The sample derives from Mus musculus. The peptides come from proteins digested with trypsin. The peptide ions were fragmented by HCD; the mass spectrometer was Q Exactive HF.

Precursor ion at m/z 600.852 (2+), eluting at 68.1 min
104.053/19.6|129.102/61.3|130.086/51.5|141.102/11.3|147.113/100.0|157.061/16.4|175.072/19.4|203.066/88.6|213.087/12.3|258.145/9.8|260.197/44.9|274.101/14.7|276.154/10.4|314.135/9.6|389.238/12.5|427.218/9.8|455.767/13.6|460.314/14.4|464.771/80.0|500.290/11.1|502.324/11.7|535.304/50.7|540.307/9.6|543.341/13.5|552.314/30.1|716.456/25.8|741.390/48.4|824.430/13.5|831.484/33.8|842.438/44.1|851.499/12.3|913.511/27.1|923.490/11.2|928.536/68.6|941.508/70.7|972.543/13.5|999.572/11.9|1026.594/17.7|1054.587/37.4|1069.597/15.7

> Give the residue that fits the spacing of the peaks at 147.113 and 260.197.
That is a gap of 113.084, so it matches leucine or isoleucine (L/I) (residue mass 113.084).

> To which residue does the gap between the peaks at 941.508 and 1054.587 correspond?
The step is 113.079; leucine or isoleucine (L/I) has residue mass 113.084 and matches it.

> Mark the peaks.
mz,ion
147.113,y1
941.508,b9
129.102,y1-H2O
130.086,y1-NH3
741.390,b7
260.197,y2
842.438,b8
1054.587,b10
913.511,a9
1026.594,a10
460.314,y4
543.341,y10^2+
824.430,b8-H2O
923.490,b9-H2O

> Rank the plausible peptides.
DALRAVDTVLK
Probability: 0.99
Competing matches: none

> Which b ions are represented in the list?
b7, b8, b9 and b10.

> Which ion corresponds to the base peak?
The peak at m/z 147.113 belongs to y1, i.e. the last residue (K), charge 1+.

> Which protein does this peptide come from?
Glycerophosphocholine cholinephosphodiesterase ENPP6 (Enpp6, Q8BGN3), residues 208 to 218.

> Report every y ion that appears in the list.
y1, y2, y4 and y10.